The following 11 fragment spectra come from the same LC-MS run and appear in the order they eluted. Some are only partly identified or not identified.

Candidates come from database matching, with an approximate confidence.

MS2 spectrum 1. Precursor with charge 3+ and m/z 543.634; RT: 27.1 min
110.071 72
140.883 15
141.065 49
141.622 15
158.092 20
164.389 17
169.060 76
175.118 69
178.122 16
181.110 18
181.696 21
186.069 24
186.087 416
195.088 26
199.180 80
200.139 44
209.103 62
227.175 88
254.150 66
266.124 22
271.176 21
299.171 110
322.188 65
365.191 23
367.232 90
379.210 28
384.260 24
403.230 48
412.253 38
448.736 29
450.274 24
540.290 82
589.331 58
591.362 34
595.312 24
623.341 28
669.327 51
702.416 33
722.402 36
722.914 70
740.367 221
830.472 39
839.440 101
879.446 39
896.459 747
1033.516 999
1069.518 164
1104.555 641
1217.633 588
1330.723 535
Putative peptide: ANIIIAHGVAEHLDR
P(correct): 0.99
Runners-up: none in contention
Modifications: none
Share of listed intensity explained: 87%
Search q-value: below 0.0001
Precursor neutral mass: 1627.880 Da
Residues the ladder does not order: A1-N2, L13-D14
Identified fragments: 110.07 immonium H, 158.09 a2, 169.06 b2-NH3, 175.12 y1, 181.11 internal AH-CO, 186.09 b2, 195.09 internal HG, 199.18 internal II-CO, 209.10 internal AH, 227.18 internal II, 266.12 internal AHG, 271.18 a3, 299.17 b3, 322.19 internal IAH, 365.19 internal AHGV, 379.21 internal IAHG, 384.26 a4, 403.23 y3, 412.25 b4, 448.74 y8 2+, 540.29 y4, 669.33 y5, 722.40 y13 2+, 740.37 y6, 839.44 y7, 879.45 y8-NH3, 896.46 y8, 1033.52 y9, 1104.56 y10, 1217.63 y11, 1330.72 y12

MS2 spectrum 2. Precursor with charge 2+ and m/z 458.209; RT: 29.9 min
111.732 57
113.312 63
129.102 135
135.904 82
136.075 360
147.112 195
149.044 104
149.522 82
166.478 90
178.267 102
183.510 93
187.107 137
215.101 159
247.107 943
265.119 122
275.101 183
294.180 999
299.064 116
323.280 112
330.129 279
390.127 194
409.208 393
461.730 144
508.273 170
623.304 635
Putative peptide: EYDVDFK
P(correct): 0.99
Runners-up: none in contention
Modifications: none
Share of listed intensity explained: 67%
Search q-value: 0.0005
Precursor neutral mass: 914.403 Da
Residues the ladder does not order: E1-Y2
Identified fragments: 129.10 y1-H2O, 136.08 immonium Y, 147.11 y1, 187.11 internal DV-CO, 215.10 internal DV, 265.12 a2, 275.10 b2-H2O, 294.18 y2, 330.13 internal DVD, 390.13 b3-H2O, 409.21 y3, 508.27 y4, 623.30 y5

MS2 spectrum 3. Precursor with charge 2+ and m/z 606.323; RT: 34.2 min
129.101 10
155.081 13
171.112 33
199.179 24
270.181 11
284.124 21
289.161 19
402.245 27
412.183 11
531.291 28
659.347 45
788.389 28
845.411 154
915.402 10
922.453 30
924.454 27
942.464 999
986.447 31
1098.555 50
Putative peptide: IGVPGEQELGGR
P(correct): 0.65
Runners-up: LGVPGEQELGGR (confidence 0.35)
Precursor neutral mass: 1210.631 Da
Identified fragments (best match): 155.08 internal PG, 171.11 b2, 270.18 b3, 284.12 internal PGE, 289.16 y3, 402.25 y4, 412.18 internal PGEQ, 531.29 y5, 659.35 y6, 788.39 y7, 845.41 y8, 924.45 y9-H2O, 942.46 y9, 1098.56 y11

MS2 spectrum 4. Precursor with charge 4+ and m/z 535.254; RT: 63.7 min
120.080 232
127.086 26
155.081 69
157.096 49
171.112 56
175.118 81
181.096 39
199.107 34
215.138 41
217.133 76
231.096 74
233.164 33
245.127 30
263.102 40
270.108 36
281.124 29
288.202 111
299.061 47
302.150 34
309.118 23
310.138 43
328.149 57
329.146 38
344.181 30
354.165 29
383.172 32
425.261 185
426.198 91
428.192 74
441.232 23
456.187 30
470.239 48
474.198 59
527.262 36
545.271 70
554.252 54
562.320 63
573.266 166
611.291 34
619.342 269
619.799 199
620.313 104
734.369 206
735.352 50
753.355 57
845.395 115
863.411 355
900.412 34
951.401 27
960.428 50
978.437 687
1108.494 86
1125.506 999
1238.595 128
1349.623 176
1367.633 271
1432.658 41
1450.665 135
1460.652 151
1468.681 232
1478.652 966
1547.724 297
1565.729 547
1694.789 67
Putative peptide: VGDGPFPTELFDEDGHHIR
P(correct): 0.99
Runners-up: none in contention
Modifications: none
Share of listed intensity explained: 78%
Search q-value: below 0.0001
Precursor neutral mass: 2136.987 Da
Residues the ladder does not order: V1-G2, D3-G4
Identified fragments: 120.08 immonium F, 127.09 internal GP-CO, 155.08 internal GP, 157.10 b2, 171.11 internal PT-CO, 175.12 y1, 181.10 internal PT-H2O, 199.11 internal PT, 217.13 internal PF-CO, 231.10 internal TE, 245.13 internal PF, 263.10 internal FD, 270.11 internal DGP, 288.20 y2, 302.15 internal GPF, 310.14 internal PTE-H2O, 328.15 internal PTE, 329.15 b4, 344.18 internal TEL, 425.26 y3, 426.20 b5, 441.23 internal PTEL, 545.27 a6, 554.25 y9-H2O 2+, 562.32 y4, 573.27 b6, 611.29 y10-NH3 2+, 619.34 y5, 619.80 y10 2+, 734.37 y6, 753.36 b8-H2O, 845.40 y7-H2O, 863.41 y7, 900.41 b9, 960.43 y8-H2O, 978.44 y8, 1125.51 y9, 1238.60 y10, 1349.62 y11-H2O, 1367.63 y11, 1450.67 y12-H2O, 1468.68 y12, 1547.72 y13-H2O, 1565.73 y13, 1694.79 y14-H2O

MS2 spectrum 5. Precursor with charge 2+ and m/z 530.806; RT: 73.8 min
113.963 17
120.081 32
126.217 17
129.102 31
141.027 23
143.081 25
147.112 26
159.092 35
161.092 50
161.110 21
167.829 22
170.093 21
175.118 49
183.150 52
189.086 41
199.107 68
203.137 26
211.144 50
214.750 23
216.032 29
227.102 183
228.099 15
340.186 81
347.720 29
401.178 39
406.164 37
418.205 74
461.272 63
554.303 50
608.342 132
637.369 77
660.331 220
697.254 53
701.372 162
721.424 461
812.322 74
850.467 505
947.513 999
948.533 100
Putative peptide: LPELFSNLK
P(correct): 0.99
Runners-up: none in contention
Modifications: none
Share of listed intensity explained: 67%
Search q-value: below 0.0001
Precursor neutral mass: 1059.597 Da
Residues the ladder does not order: S6-L8
Identified fragments: 120.08 immonium F, 129.10 y1-H2O, 147.11 y1, 183.15 a2, 199.11 internal PE-CO, 211.14 b2, 227.10 internal PE, 340.19 b3, 461.27 y4, 608.34 y5, 721.42 y6, 850.47 y7, 947.51 y8

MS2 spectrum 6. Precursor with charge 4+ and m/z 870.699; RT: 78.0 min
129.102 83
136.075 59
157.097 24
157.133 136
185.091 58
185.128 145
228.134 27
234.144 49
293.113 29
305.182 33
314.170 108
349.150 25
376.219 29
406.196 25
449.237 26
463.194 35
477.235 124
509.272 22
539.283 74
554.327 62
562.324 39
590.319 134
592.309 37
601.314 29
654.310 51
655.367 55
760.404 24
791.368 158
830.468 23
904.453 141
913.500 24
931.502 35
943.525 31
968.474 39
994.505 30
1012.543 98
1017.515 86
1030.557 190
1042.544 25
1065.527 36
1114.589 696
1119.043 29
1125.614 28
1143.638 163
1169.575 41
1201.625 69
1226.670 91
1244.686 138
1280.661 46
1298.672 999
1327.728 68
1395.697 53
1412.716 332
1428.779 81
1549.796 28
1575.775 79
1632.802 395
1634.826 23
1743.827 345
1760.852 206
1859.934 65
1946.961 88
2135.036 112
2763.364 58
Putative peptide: ALEYLKPGASITTTSSVQGYNPSPILHDYAASK
P(correct): 0.99
Runners-up: none in contention
Modifications: none
Share of listed intensity explained: 90%
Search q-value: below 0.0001
Precursor neutral mass: 3478.767 Da
Residues the ladder does not order: A1-L2, K6-A9, T14-S15, S32-K33
Identified fragments: 129.10 y1-H2O, 136.08 immonium Y, 157.10 internal PS-CO, 157.13 a2, 185.09 internal PS, 185.13 b2, 228.13 internal VQ, 234.14 y2, 293.11 internal EY, 305.18 y3, 314.17 b3, 349.15 internal QGY, 376.22 y4, 406.20 internal LEY, 449.24 a4, 463.19 internal QGYN, 477.24 b4, 509.27 y9 2+, 539.28 y5, 562.32 a5, 590.32 b5, 592.31 y11-H2O 2+, 601.31 y11 2+, 654.31 y6, 791.37 y7, 904.45 y8, 943.53 b9, 1012.54 b10-H2O, 1030.56 b10, 1114.59 y10, 1143.64 b11, 1201.63 y11, 1226.67 b12-H2O, 1244.69 b12, 1280.66 y12-H2O, 1298.67 y12, 1327.73 b13-H2O, 1395.70 y13-NH3, 1412.72 y13, 1428.78 b14-H2O, 1575.78 y14, 1632.80 y15, 1743.83 y16-NH3, 1760.85 y16, 1859.93 y17, 1946.96 y18, 2135.04 y20

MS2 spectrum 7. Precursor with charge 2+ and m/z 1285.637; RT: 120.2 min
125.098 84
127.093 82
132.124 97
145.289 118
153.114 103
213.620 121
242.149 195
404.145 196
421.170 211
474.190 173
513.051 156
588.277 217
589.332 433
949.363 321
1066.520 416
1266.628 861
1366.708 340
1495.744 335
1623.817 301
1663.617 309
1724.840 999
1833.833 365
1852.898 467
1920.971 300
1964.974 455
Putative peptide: QYEALLQTEEVTVNFTDEAITR
P(correct): 0.90
Runners-up: none in contention
Modifications: none
Share of listed intensity explained: 49%
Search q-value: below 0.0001
Precursor neutral mass: 2569.259 Da
Residues the ladder does not order: Q1-E3, A4-L6, T8-V11, T12-V13, N14-D17, E18-R22
Identified fragments: 242.15 internal LQ, 404.15 b3-NH3, 421.17 b3, 589.33 y5, 1066.52 y9, 1266.63 y11, 1724.84 y15, 1852.90 y16

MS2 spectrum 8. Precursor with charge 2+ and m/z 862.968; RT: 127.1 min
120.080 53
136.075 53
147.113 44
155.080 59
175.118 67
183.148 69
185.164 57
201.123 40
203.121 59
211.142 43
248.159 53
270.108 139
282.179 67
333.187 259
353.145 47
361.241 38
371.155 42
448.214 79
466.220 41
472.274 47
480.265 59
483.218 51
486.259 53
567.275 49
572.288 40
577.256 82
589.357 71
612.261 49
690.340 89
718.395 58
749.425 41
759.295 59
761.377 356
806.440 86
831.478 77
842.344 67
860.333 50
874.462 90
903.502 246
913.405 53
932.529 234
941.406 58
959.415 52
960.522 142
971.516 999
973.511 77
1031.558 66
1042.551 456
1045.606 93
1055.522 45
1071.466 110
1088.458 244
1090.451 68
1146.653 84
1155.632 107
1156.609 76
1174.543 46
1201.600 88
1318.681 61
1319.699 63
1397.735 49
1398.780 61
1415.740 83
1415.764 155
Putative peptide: (-17.03)-QVVPGDTLTLEVEITK
P(correct): 0.99
Runners-up: none in contention
Modifications: cyclisation to pyroglutamate on the N-terminus
Share of listed intensity explained: 16%
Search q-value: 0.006
Precursor neutral mass: 1723.921 Da
Residues the ladder does not order: Q1-V3, P4-D6, V12-E13
Identified fragments: 147.11 y1, 248.16 y2, 282.18 a3, 361.24 y3, 472.27 y4-H2O, 589.36 y5, 718.40 y6, 831.48 y7, 932.53 y8, 1045.61 y9, 1146.65 y10, 1397.74 y13-H2O, 1415.76 y13

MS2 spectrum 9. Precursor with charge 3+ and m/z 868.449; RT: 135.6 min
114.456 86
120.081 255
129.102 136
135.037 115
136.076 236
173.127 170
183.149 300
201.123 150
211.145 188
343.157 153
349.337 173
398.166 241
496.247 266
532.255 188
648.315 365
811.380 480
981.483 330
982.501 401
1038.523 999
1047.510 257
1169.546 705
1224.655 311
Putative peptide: LGNEVLENLIEPLMGGIYGTDIDK
P(correct): 0.90
Runners-up: none in contention
Modifications: none
Share of listed intensity explained: 75%
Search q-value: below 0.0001
Precursor neutral mass: 2602.325 Da
Residues the ladder does not order: L1-L9, I10-E11, P12-L13, G16-I17, G19-K24
Identified fragments: 129.10 y1-H2O, 136.08 immonium Y, 183.15 internal PL-CO, 211.15 internal PL, 343.16 internal NEV, 496.25 b5-NH3, 648.32 y6, 811.38 y7, 981.48 y9, 982.50 b9, 1038.52 y10, 1169.55 y11, 1224.66 b11

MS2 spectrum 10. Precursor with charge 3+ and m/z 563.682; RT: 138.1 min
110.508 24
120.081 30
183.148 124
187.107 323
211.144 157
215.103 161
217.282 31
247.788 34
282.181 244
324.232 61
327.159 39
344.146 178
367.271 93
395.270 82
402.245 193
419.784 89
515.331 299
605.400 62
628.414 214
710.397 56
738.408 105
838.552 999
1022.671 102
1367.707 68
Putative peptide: DVELPLALPLIIGGIR
P(correct): 0.99
Runners-up: none in contention
Modifications: none
Share of listed intensity explained: 86%
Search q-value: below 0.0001
Precursor neutral mass: 1688.024 Da
Residues the ladder does not order: D1-V2, L4-L6, P9-L10, G13-R16
Identified fragments: 183.15 internal LP-CO, 187.11 a2, 211.14 internal LP, 215.10 b2, 282.18 internal PLA, 344.15 b3, 402.25 y4, 419.78 y8 2+, 515.33 y5, 605.40 internal PLALPL, 628.41 y6, 738.41 b7, 838.55 y8, 1022.67 y10

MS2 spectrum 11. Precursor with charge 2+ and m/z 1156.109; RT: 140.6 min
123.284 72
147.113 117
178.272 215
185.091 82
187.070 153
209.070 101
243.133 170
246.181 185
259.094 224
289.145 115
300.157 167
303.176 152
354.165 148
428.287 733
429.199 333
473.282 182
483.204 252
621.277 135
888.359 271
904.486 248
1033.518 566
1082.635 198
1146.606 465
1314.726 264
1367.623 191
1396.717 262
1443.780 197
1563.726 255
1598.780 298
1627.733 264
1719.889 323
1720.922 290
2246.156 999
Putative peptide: (-17.03)-QLEEYNQVELLADLELPLAK
P(correct): 0.90
Runners-up: none in contention
Modifications: cyclisation to pyroglutamate on the N-terminus
Share of listed intensity explained: 20%
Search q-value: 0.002
Precursor neutral mass: 2310.203 Da
Residues the ladder does not order: Q1-E3, Y5-Q7, V8-L10, L11-L16, P17-A19
Identified fragments: 147.11 y1, 354.17 b3, 428.29 y4, 483.20 b4, 888.36 b7, 1082.64 y10

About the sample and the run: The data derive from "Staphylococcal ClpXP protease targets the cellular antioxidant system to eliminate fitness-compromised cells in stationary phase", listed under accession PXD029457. Species sampled: Staphylococcus aureus. The study asks how Staphylococcus aureus maintains population fitness in stationary phase after growth with excess glucose, proposing that acetate-induced protein damage triggers ClpXP-dependent cell death by degrading antioxidant capacity. Proteomes of a clpP mutant and wild type were compared in stationary phase, with three biological replicates per group. The protease here was trypsin. The peptides were measured on Orbitrap Fusion Lumos.